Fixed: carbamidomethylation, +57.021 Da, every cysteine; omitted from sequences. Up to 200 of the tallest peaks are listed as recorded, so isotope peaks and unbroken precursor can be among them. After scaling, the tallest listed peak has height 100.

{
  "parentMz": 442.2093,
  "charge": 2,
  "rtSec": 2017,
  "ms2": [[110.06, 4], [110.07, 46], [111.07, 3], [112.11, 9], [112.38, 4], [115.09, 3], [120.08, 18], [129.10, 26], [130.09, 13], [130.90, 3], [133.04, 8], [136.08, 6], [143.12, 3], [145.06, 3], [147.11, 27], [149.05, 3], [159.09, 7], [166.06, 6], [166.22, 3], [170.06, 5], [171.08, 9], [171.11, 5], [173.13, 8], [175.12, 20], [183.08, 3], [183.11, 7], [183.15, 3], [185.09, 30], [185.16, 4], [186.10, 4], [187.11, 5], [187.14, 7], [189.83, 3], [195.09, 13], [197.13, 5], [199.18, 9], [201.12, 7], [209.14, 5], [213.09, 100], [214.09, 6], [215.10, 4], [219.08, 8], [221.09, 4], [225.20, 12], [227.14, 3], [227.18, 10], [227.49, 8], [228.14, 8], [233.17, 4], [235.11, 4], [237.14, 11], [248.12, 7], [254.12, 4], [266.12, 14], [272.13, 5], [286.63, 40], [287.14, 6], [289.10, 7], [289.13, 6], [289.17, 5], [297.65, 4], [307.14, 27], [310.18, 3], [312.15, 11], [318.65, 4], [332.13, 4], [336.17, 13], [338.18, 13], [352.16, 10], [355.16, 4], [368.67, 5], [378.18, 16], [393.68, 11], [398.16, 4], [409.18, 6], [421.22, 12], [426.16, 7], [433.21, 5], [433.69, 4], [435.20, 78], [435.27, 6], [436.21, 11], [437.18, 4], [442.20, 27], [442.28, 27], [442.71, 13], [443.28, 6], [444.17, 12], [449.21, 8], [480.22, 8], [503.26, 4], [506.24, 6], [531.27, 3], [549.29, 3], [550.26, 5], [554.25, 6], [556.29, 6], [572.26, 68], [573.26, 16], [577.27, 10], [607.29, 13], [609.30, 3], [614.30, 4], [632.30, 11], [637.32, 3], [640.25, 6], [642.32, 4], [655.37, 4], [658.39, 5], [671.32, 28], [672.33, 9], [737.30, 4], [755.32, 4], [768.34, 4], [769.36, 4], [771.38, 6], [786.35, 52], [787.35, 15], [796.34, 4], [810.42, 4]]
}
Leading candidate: PDVHGACK
Probability: 99%
Precursor error: +2.6 ppm | Share of listed intensity explained: 61% | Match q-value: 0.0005 | Observed mass: 882.404 Da | Specificity: one end was not made by the enzyme | Order not fixed by the main ion series: none
Peak labels: 147.11 [y1] | 307.14 [y2] | 378.18 [y3] | 435.20 [y4] | 572.26 [y5] | 286.63 [y5^2] | 671.32 [y6] | 336.17 [y6^2] | 786.35 [y7] | 393.68 [y7^2] | 213.09 [b2] | 312.15 [b3] | 449.21 [b4] | 506.24 [b5] | 577.27 [b6] | 737.30 [b7] | 129.10 [y1-18] | 130.09 [y1-17] | 289.13 [y2-18] | 768.34 [y7-18] | 185.09 [a2] | 421.22 [a4] | 433.21 [precursor-18^2] | 433.69 [precursor-17^2] | 195.09 [internal-HG] | 209.14 [internal-VH-28] | 237.14 [internal-VH] | 266.12 [internal-HGA] | 289.10 [internal-GAC] | 352.16 [internal-DVH] | 409.18 [internal-DVHG] | 426.16 [internal-HGAC] | 110.07 [immonium H] | 133.04 [immonium C(cam)] | 111.07 [immonium H+i] | 186.10 [a2+i] | 214.09 [b2+i] | 287.14 [y5^2+i] | 436.21 [y4+i] | 573.26 [y5+i] | 672.33 [y6+i] | 787.35 [y7+i]

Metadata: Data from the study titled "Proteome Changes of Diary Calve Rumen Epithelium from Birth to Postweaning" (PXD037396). Derived from Bos taurus. Peptides were produced with trypsin as the protease. Setup: Q Exactive HF, HCD.